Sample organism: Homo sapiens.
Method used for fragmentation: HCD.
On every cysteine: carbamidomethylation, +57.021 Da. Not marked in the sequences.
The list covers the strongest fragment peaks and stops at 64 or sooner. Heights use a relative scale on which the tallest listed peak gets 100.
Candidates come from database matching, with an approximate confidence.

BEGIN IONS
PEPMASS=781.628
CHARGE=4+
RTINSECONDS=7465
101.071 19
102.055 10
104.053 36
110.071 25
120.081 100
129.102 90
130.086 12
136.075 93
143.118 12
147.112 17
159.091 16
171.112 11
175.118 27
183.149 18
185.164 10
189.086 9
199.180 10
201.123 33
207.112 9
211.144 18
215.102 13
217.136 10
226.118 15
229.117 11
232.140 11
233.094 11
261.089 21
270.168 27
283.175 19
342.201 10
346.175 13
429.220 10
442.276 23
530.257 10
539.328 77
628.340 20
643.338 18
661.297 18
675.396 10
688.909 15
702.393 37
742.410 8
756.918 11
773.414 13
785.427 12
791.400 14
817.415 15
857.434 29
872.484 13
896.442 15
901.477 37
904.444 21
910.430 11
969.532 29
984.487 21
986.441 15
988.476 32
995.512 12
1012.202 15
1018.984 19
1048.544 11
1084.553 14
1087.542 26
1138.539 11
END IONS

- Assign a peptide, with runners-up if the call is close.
  KSGDAAIVDMVPGKPMCVESFSDYPPLGR - confident, 99%

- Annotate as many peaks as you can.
  102.055 imm E, 104.053 imm M, 120.081 imm F, 136.075 imm Y, 143.118 LG-CO internal, 171.112 LG internal, 175.118 y1, 183.149 PL-CO internal, 201.123 VE-CO internal, 211.144 PL internal, 215.102 VD internal, 229.117 VE internal, 232.140 y2, 270.168 y5(2+), 283.175 PGK internal, 429.220 b9(2+), 442.276 y4, 530.257 b6, 539.328 y5, 643.338 b7, 702.393 y6, 742.410 b8, 817.415 y7, 857.434 b9, 904.444 y8, 988.476 b10, 1018.984 y18(2+), 1087.542 b11, 1138.539 y10